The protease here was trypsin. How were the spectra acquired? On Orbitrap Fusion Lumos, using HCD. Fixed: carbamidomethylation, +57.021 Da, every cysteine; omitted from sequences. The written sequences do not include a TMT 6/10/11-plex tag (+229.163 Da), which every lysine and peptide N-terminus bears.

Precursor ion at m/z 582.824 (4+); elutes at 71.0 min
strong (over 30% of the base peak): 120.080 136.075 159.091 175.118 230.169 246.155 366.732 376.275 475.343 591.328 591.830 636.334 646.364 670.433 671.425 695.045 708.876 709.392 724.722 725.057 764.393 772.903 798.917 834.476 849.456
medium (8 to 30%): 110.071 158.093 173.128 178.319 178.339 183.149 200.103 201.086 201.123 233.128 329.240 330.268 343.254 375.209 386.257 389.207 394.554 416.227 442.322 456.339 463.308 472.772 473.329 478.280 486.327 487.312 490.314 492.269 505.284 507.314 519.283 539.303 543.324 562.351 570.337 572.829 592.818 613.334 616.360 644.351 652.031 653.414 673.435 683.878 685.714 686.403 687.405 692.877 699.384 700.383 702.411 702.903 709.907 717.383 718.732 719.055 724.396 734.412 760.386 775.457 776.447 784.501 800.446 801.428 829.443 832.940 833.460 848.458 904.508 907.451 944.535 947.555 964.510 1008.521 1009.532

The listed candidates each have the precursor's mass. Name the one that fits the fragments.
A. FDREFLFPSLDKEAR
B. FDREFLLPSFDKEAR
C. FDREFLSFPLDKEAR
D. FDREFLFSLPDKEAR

D
b and y ions matched: 15 for A, 13 for B, 14 for C and 19 for D.

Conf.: 0.99
Ions assigned: immonium F 120.080, y1-NH3 158.093, y1 175.118, whole tag 230.169, y2 246.155, y4^2+ 366.732, b4^2+ 389.207, y6^2+ 472.772, b2 492.269, b6^2+ 519.283, y8^2+ 572.829, b7^2+ 592.818, b8^2+ 636.334, y9^2+ 646.364, b12^3+ 652.031, b9^2+ 692.877, b13^3+ 695.045, PDKE internal 699.384, y10^2+ 702.903, b14^3+ 718.732, b4-NH3 760.386, y11^2+ 776.447, b11^2+ 798.917, b5-NH3 907.451, y6 944.535